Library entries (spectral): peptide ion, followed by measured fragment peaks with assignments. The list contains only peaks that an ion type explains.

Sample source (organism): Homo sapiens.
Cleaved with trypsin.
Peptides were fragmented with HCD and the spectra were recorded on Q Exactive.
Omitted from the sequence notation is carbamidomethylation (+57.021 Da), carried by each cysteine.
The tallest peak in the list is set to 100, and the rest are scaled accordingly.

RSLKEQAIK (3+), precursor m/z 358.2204
84.0450	21	immonium E-H2O
84.0814	91	immonium K-NH3
86.0970	70	immonium L/I
101.0714	8	immonium Q
102.0554	21	immonium E
112.0873	6	immonium R-NH3
129.1024	100	y1-H2O
130.0864	37	y1-NH3
147.1129	38	y1
244.1412	9	b2
260.1972	7	y2
298.6801	9	b5-H2O^2
307.6839	9	b5^2
311.1342	6	int EQA-H2O
329.1457	3	int EQA
329.2296	20	a3
331.2337	6	y3
352.5440	4	parent-NH3^3
371.7134	4	b6^2
398.2265	4	b7-H2O^2
398.7213	6	b7-NH3^2
407.2334	8	b7^2
449.7764	15	y8-H2O^2
459.2931	4	y4
485.3218	11	b4
570.3333	4	y5-H2O
588.3372	8	y5
596.3500	4	b5-H2O
ID confidence: almost certain, 99%

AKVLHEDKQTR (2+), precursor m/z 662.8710
110.0717	8	immonium H
175.1188	11	y1
183.1126	3	b2-NH3
185.1640	3	int VL-CO
200.1392	40	b2
213.1586	2	int VL
223.1548	2	int LH-CO
251.1501	7	int LH
267.1071	2	int HE
271.2124	3	a3
276.1665	5	y2
281.1971	18	b3-H2O
282.1804	2	b3-NH3
299.2075	25	b3
341.2546	7	int KVL
350.2185	4	int VLH
380.1920	2	int LHE
382.1335	3	int HED
384.2953	7	a4
404.2248	6	y3
412.2908	15	b4
448.7162	2	y7-NH3^2
457.2269	39	y7^2
495.2183	2	int LHED
513.7698	37	y8^2
521.3544	8	a5
532.3203	41	y4
549.3505	18	b5
563.3038	46	y9^2
627.3497	12	y10^2
647.3456	23	y5
653.8672	8	parent-H2O^2
654.3621	15	parent-NH3^2
678.3947	6	b6
758.3792	3	y6-H2O
759.3606	3	y6-NH3
776.3887	56	y6
793.4203	12	b7
896.4197	5	y7-NH3
913.4476	100	y7
921.5151	2	b8
1009.5108	3	y8-NH3
1026.5321	55	y8
1125.6003	18	y9
1150.6158	2	b10
ID confidence: almost certain, 99%

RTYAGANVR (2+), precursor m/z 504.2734
72.0814	55	immonium V
74.0606	15	immonium T
87.0558	9	immonium N
112.0872	18	immonium R-NH3
136.0756	29	immonium Y
157.1085	18	y1-H2O
158.0922	14	y1-NH3
175.1187	61	y1
495.2636	26	parent-H2O^2
495.7600	100	parent-NH3^2
620.3069	16	b6
734.3563	30	b7
750.3899	17	y7
805.4288	21	a8
833.4279	13	b8
851.4345	27	y8
ID confidence: almost certain, 99%